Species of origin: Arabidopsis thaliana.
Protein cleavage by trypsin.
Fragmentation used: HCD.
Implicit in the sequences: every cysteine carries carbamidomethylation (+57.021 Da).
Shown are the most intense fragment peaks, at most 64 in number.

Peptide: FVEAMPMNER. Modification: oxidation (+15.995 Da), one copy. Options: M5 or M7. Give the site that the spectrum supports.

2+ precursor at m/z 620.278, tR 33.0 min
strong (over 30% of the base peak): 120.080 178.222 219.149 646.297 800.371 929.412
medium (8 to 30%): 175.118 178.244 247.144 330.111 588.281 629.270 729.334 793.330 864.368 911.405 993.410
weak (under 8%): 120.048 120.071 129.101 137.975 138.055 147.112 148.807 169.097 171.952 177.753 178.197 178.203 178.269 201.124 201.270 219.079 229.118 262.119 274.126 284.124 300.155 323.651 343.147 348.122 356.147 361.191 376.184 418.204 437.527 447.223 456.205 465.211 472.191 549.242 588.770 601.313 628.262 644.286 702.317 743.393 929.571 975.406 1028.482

y5++ at 323.651, y4 at 549.242 and y5 at 646.297 can be explained by M5 but not by M7. The modified site is M5, giving FVEAM(ox)PMNER.

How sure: secure, 99%
Fragment matches: y1 at 175.12; y3 at 418.20; y4 at 549.24; y5 at 646.30; y5++ at 323.65; y6 at 793.33; y7 at 864.37; y8 at 993.41; b2 at 247.14; b3 at 376.18; b4 at 447.22; y5-NH3 at 629.27; y6-CH4SO at 729.33; y7-CH4SO at 800.37; y8-CH4SO at 929.41; y8-H2O at 975.41; y9-CH4SO at 1028.48; a2 at 219.15; precursor-CH4SO++ at 588.28; int(VE-CO) at 201.12; int(AM(ox)) at 219.08; int(VE) at 229.12; int(VEA) at 300.16; int(EAM(ox)-H2O) at 330.11; int(EAM(ox)) at 348.12; immonium F at 120.08